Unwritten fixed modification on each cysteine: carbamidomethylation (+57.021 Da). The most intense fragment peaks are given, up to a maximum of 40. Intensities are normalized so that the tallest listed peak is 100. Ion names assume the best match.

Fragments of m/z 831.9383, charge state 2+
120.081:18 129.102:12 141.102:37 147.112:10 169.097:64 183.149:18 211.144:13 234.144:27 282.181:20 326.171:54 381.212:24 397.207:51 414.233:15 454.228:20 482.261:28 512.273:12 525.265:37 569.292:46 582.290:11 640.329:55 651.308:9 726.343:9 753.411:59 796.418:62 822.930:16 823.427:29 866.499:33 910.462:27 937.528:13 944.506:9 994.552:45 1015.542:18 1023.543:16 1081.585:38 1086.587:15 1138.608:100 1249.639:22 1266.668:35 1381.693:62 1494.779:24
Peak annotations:
m/z 147.112: y1
m/z 234.144: y2
m/z 381.212: y3
m/z 482.261: y4
m/z 569.292: y5
m/z 640.329: y6
m/z 753.411: y7
m/z 866.499: y8
m/z 937.528: y9
m/z 994.552: y10
m/z 1081.585: y11
m/z 1138.608: y12
m/z 1266.668: y13
m/z 1381.693: y14
m/z 1494.779: y15
m/z 796.418: y16++
m/z 169.097: b2
m/z 282.181: b3
m/z 397.207: b4
m/z 525.265: b5
m/z 582.290: b6
m/z 726.343: b8
m/z 910.462: b10
m/z 1023.543: b11
m/z 129.102: y1-H2O
m/z 1249.639: y13-NH3
m/z 651.308: b7-H2O
m/z 141.102: a2
m/z 822.930: precursor-H2O++
m/z 823.427: precursor-NH3++
m/z 183.149: int. PL-CO
m/z 211.144: int. PL
m/z 326.171: int. PLD
m/z 454.228: int. PLDQ
m/z 120.081: Imm-F
Best match: APLDQGSGAILASTFSK
Probability correct: 99%
Mods: none | Elemental formula: C73H119N19O25 | Theoretical neutral mass: 1661.8625 Da | Bonds covered: 16 of 16 | Measured neutral mass: 1661.862 Da

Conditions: The specimen is from Homo sapiens. Peptide fragmentation: HCD.